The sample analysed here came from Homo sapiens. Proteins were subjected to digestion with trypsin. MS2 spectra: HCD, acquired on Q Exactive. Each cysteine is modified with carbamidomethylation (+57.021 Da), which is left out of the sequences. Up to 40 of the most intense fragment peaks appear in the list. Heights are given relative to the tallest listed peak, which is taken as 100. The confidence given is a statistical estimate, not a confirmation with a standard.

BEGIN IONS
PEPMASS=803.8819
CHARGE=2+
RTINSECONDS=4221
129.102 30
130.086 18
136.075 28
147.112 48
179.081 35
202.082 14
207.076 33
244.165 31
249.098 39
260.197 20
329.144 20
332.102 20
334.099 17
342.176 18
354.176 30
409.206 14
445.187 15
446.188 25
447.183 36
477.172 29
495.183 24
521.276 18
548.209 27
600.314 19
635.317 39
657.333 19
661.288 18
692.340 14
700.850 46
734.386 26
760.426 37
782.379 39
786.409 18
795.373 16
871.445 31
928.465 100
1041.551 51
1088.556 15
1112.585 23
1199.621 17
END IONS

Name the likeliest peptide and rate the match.
(carb)-YSNSALGHVNCTIK
How sure: 85%

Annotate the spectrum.
928.47: y8, 1041.55: y9, 147.11: y1, 700.85: y13^2, 635.32: y5, 179.08: a1, 207.08: b1, 871.45: y7, 129.10: y1-18, 477.17: b4-18, 136.08: immonium Y, 548.21: b5-18, 734.39: y6, 495.18: b4, 1112.59: y10, 260.20: y2, 600.31: y11^2, 657.33: y12^2, 130.09: y1-17, 661.29: b6-18, 521.28: y4, 1199.62: y11, 795.37: precursor-17^2, 692.34: y13-17^2, 202.08: int SN

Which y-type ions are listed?
y1, y2, y4, y5, y6, y7, y8, y9, y10, y11, y12 and y13.

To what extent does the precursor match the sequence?
-4.8 ppm, based on a calculated m/z of 803.8857.

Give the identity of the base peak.
For m/z 928.465, the assignment is y8: the last 8 residues (GHVNCTIK), charge 1+.

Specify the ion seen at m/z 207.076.
For m/z 207.076, the assignment is b1: the first residue (Y), charge 1+.